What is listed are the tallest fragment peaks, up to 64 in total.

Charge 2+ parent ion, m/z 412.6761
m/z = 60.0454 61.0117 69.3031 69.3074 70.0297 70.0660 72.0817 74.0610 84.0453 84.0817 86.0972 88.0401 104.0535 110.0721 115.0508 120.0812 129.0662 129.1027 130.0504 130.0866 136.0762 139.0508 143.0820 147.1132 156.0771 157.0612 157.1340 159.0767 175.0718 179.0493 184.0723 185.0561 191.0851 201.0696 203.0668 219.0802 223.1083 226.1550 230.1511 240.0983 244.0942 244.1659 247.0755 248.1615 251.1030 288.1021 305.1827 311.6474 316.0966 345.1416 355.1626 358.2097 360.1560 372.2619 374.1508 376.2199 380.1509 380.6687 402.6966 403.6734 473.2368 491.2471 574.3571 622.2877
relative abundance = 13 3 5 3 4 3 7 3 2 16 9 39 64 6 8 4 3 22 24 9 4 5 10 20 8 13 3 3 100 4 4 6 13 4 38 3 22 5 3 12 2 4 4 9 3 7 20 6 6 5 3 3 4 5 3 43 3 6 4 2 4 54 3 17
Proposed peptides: {"DSMDAGTK": 0.99}
Elemental formula: C31H53N9O15S; Precursor mass error: -0.6 ppm; Share of listed intensity explained: 72%; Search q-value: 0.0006; Protein match: Protein FAM136A (Fam136a, Q9CR98); Taxon: Mus musculus; Observed mass: 823.338 Da; Order not shown by the fragments: none
Explained peaks: 60.0454 = S immonium; 74.0610 = T immonium; 84.0817 = K-NH3 immonium; 88.0401 = a1; 104.0535 = M immonium; 129.0662 = int(AG); 129.1027 = y1-H2O; 130.0866 = y1-NH3; 147.1132 = y1; 159.0767 = int(GT); 175.0718 = a2; 185.0561 = b2-H2O; 191.0851 = int(SM-CO); 201.0696 = int(SM-H2O); 203.0668 = b2; 219.0802 = int(SM); 230.1511 = y2-H2O; 244.0942 = int(DAG); 247.0755 = int(MD); 248.1615 = y2; 305.1827 = y3; 311.6474 = y6++; 316.0966 = b3-H2O; 345.1416 = int(DAGT); 355.1626 = y7++; 358.2097 = y4-H2O; 376.2199 = y4; 403.6734 = prec-H2O++; 473.2368 = y5-H2O; 491.2471 = y5; 622.2877 = y6

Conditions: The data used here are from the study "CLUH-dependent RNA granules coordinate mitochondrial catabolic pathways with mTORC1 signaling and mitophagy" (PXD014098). Derived from Mus musculus. Proteins extracted in 4% SDS, acetone precipitated, reduced/alkylated, LysC/trypsin digested, SDB-RPS StageTip desalted; Easy nLC 1000 with 50 cm C18 column, 240 min gradient, Q Exactive Plus DDA top10 HCD; MaxQuant LFQ. The sample: material: primary hepatocytes; genotype: liver-specific Cluh knockout. Cleavage enzyme: trypsin. Fragmentation: HCD.